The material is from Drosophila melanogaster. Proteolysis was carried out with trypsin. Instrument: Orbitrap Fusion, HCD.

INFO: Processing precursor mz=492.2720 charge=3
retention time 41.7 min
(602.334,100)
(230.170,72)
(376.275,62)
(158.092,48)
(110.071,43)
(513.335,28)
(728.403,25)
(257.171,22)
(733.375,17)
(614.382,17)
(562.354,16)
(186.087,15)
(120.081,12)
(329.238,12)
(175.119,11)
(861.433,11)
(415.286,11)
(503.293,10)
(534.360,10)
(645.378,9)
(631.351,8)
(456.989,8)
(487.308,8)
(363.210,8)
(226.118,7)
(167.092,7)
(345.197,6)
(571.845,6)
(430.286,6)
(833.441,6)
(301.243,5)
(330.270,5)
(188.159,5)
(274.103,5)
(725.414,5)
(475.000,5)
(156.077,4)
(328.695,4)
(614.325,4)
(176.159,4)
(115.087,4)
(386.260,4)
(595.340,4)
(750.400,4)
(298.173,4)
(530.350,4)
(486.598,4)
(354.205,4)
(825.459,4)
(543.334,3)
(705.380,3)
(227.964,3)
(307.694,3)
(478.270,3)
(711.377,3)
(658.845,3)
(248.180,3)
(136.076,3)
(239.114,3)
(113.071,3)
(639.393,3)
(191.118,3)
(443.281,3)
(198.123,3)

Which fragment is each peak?
602.334 -> b4; 230.170 -> cleaved tag; 376.275 -> y1; 110.071 -> H immonium; 513.335 -> y2; 257.171 -> y2++; 733.375 -> b5; 614.382 -> y3; 329.238 -> b1; 861.433 -> b6; 487.308 -> b3; 363.210 -> y4-NH3++; 430.286 -> b2; 833.441 -> a6; 301.243 -> a1; 274.103 -> int TGD; 725.414 -> y4-NH3; 486.598 -> precursor-NH3+++; 705.380 -> a5; 307.694 -> y3++; 239.114 -> int TH

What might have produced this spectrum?
(+229.16)-VTGDMQTHK(+229.16)
Reliability: probable